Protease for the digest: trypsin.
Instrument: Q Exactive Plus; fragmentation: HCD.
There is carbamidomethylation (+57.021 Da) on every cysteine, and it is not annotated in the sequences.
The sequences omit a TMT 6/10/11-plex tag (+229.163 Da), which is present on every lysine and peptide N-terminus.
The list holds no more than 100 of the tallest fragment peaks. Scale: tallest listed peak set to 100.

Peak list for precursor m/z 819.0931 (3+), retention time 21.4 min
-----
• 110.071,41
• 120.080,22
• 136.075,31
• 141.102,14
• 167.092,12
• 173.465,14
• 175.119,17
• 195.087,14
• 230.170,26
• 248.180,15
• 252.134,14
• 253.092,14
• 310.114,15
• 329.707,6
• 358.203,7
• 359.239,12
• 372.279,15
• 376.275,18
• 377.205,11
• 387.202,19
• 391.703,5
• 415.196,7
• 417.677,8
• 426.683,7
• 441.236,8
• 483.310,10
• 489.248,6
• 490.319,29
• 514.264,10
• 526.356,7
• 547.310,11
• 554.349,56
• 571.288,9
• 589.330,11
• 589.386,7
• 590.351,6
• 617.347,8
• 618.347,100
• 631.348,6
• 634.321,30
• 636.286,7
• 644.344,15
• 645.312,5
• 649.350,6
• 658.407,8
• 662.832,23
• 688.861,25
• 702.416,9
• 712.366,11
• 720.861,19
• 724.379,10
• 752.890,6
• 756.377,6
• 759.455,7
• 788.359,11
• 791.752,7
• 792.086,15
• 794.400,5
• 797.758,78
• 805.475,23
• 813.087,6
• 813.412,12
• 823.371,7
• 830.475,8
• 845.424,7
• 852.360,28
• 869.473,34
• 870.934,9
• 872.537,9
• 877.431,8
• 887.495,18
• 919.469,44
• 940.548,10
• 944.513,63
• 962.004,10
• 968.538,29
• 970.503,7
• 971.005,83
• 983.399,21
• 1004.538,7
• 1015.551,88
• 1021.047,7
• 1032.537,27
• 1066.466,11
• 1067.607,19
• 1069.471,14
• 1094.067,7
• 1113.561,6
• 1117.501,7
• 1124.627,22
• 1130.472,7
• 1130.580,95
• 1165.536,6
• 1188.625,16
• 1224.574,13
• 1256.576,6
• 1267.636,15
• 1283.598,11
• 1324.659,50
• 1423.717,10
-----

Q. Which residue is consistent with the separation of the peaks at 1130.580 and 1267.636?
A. Delta = 137.056; match: histidine (H) (residue mass 137.059).

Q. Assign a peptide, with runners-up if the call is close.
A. M[Oxidation]IGAPPGYVGHDAGGQLTEALR, 99%

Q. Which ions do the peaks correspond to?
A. immonium H = 110.071; immonium Y = 136.075; internal GH-CO = 167.092; y1 = 175.119; internal GH = 195.087; cleaved tag = 230.170; internal PPG = 252.134; internal HD = 253.092; internal GHD = 310.114; y3 = 359.239; b1 = 377.205; internal PPGY = 415.196; b3-CH4SO = 483.310; internal PPGYV = 514.264; b3 = 547.310; b4-CH4SO = 554.349; internal PPGYVG = 571.288; y5 = 589.330; a4 = 590.351; b4 = 618.347; y12^2 = 634.321; y13^2 = 662.832; y6 = 702.416; y14^2 = 712.366; b12^2 = 720.861; b13^2 = 756.377; p-CH4SO^3 = 797.758; b7-CH4SO = 805.475; p-H2O^3 = 813.087; y7 = 830.475; b7 = 869.473; y17^2 = 870.934; b16^2 = 877.431; y8 = 887.495; y18^2 = 919.469; y9 = 944.513; b8-CH4SO = 968.538; a8 = 1004.538; y10 = 1015.551; b8 = 1032.537; b9-CH4SO = 1067.607; y11-NH3 = 1113.561; b10-CH4SO = 1124.627; y11 = 1130.580; b10 = 1188.625; y12 = 1267.636; y13 = 1324.659; y14 = 1423.717

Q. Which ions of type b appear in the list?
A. b1, b3, b4, b7, b8, b10, b12, b13 and b16.

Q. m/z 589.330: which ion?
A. m/z 589.330 is y5: the last 5 residues (TEALR), charge 1+.

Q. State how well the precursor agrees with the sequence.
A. The calculated m/z comes out at 819.0916, for an error of +1.9 ppm.